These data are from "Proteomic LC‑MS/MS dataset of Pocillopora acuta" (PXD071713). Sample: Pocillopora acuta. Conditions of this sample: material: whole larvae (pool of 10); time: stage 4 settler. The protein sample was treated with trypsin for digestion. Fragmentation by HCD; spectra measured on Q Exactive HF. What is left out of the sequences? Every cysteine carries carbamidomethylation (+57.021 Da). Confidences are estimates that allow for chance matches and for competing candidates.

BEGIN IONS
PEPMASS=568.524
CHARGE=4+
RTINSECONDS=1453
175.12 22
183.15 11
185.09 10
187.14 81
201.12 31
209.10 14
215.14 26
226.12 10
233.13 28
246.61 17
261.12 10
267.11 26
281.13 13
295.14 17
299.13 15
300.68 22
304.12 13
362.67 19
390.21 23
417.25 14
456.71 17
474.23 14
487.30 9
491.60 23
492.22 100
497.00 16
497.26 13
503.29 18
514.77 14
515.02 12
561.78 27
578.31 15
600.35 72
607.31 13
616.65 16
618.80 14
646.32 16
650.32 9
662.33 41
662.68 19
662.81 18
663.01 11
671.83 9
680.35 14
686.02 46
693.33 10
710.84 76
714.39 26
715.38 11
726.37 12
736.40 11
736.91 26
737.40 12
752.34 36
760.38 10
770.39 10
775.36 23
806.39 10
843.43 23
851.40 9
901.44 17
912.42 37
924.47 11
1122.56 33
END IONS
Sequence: HEPQPYVPSNPIHENDIER (99%)
PTMs: none
Matched intensity: 47%
Backbone bonds with an ion: 13 of 18
Neutral mass: 2270.067 Da
Peaks accounted for: 175.12 y1 +R, 417.25 y3 +IE, 646.32 y5 +ND, 775.36 y6 +E, 912.42 y7 +H, 456.71 y7++, 1122.56 y9 +PI, 561.78 y9++, 618.80 y10++ +N, 662.33 y11++ +S, 710.84 y12++ +P, 474.23 y12+++, 760.38 y13++ +V, 267.11 b2 +HE, 492.22 b4 +PQ, 246.61 b4++, 295.14 b5++ +P, 752.34 b6 +Y, 851.40 b7 +V, 680.35 b12++, 671.83 b12-NH3++, 185.09 int. PS, 226.12 int. PQ, 233.13 int. PY-CO, 261.12 int. PY, 281.13 int. PSN-H2O, 299.13 int. PSN